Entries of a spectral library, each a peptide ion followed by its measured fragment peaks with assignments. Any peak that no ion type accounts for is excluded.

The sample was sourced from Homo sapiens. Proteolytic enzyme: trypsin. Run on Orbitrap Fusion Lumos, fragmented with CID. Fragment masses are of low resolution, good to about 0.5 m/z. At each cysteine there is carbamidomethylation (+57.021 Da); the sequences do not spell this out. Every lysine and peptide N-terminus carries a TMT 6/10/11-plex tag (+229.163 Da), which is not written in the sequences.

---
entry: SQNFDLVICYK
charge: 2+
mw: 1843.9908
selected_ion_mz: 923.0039
mz: [376.2, 539.3, 699.4, 812.4, 821.5, 914.2, 934.6, 1024.6, 1033.6, 1129.6, 1139.6, 1146.6, 1306.7, 1400.7, 1469.7]
intensity: [30, 13, 41, 44, 100, 29, 18, 69, 48, 15, 19, 33, 12, 14, 10]
label: ["y1", "y2", "y3", "y4", "b5", "p-H2O++", "b6", "y6", "b7", "b8-NH3", "y7", "b8", "b9", "y9", "b10"]
Estimated confidence: high

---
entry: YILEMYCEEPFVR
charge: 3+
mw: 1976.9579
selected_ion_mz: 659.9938
mz: [440.3, 468.8, 518.3, 519.2, 521.8, 541.3, 550.3, 601.7, 615.8, 619.4, 647.4, 648.3, 666.3, 730.9, 748.4, 749.4, 776.4, 777.4, 853.0, 879.4, 880.5, 902.5, 936.4, 937.4, 1042.5, 1043.5, 1099.4, 1202.6, 1460.6]
intensity: [12, 39, 99, 11, 67, 6, 36, 20, 17, 9, 42, 8, 5, 31, 46, 6, 53, 10, 17, 95, 11, 100, 51, 9, 51, 11, 9, 13, 12]
label: ["b5++", "y7++", "y4", "y4 isotope", "b6++", "y8-H2O++", "y8++", "b7++", "y9++", "b3", "y5", "y5 isotope", "b8++", "b9++", "b4", "b4 isotope", "y6", "y6 isotope", "b11++", "b5", "b5 isotope", "b12++", "y7", "y7 isotope", "b6", "b6 isotope", "y8", "b7", "b9"]
Estimated confidence: high

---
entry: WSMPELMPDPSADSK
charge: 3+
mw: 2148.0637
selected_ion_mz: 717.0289
mz: [376.2, 417.4, 463.2, 487.5, 523.5, 553.0, 578.4, 579.3, 589.0, 616.3, 634.3, 635.2, 649.4, 650.3, 736.3, 833.4, 834.4, 860.4, 867.5, 973.5, 1045.5, 1104.5, 1316.5]
intensity: [4, 22, 4, 21, 100, 22, 7, 2, 9, 3, 3, 2, 4, 2, 2, 6, 3, 8, 3, 11, 21, 23, 3]
label: ["y1", "y6++", "y2", "b6++", "y8++", "b7++", "y3", "y3 isotope", "y9++", "b3-H2O", "b3", "b3 isotope", "y4", "y4 isotope", "y5", "y6", "y6 isotope", "b5", "y14++", "b6", "y8", "b7", "b9"]
Estimated confidence: high

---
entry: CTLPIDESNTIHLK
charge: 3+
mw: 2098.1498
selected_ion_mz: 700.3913
mz: [313.8, 370.4, 376.2, 377.3, 489.4, 490.3, 521.6, 586.2, 604.3, 605.4, 626.4, 627.4, 643.7, 672.1, 680.7, 739.5, 740.4, 748.6, 806.2, 814.5, 840.5, 855.8, 862.9, 929.5, 1058.5, 1456.7, 1473.7]
intensity: [27, 6, 50, 16, 55, 22, 14, 23, 41, 16, 100, 44, 7, 54, 14, 21, 12, 12, 57, 13, 6, 8, 41, 21, 11, 6, 10]
label: ["y3++", "y4++", "y1", "y1 isotope", "y2", "y2 isotope", "y7++", "y8++ or b3-H2O", "b3", "b3 isotope", "y3", "y3 isotope", "y9++", "b10-H2O++", "b10++", "y4", "y4 isotope", "y11++", "b12++", "b5", "y5", "y13++", "b13++", "b6", "b7", "b11-NH3", "b11"]
Estimated confidence: high